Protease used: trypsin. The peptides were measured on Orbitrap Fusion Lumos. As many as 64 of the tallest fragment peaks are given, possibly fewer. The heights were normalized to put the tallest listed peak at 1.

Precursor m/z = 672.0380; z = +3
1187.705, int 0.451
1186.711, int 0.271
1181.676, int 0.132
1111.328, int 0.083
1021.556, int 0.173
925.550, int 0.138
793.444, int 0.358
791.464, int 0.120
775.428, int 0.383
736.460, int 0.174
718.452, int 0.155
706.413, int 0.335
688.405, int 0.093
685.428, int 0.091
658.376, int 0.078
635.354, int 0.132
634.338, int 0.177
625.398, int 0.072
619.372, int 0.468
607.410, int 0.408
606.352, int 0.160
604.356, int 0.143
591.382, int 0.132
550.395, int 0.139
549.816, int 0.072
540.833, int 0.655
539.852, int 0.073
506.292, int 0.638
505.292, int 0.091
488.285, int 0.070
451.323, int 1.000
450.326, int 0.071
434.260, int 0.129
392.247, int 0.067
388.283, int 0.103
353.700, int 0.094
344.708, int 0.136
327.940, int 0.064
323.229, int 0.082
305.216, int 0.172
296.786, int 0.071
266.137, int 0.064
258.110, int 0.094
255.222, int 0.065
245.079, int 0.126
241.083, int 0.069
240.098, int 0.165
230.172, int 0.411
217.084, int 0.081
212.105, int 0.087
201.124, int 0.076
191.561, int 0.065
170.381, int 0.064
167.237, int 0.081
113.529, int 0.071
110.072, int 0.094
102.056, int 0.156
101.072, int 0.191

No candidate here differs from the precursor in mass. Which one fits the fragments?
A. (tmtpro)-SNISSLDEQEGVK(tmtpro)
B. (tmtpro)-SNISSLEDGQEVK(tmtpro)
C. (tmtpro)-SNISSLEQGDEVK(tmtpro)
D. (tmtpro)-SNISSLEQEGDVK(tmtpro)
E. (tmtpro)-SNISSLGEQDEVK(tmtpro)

Choice A ((tmtpro)-SNISSLDEQEGVK(tmtpro)).

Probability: 0.99
Annotated peaks: 101.072 [immonium Q]; 102.056 [immonium E]; 201.124 [IS internal]; 217.084 [DE-CO internal]; 240.098 [EQ-H2O internal]; 245.079 [DE internal]; 258.110 [EQ internal]; 305.216 [whole tag]; 392.247 [b1]; 451.323 [y1]; 488.285 [b2-H2O]; 506.292 [b2]; 550.395 [y2]; 591.382 [a3]; 607.410 [y3]; 619.372 [b3]; 688.405 [b4-H2O]; 706.413 [b4]; 718.452 [y4-H2O]; 736.460 [y4]; 775.428 [b5-H2O]; 793.444 [b5]; 1021.556 [b7]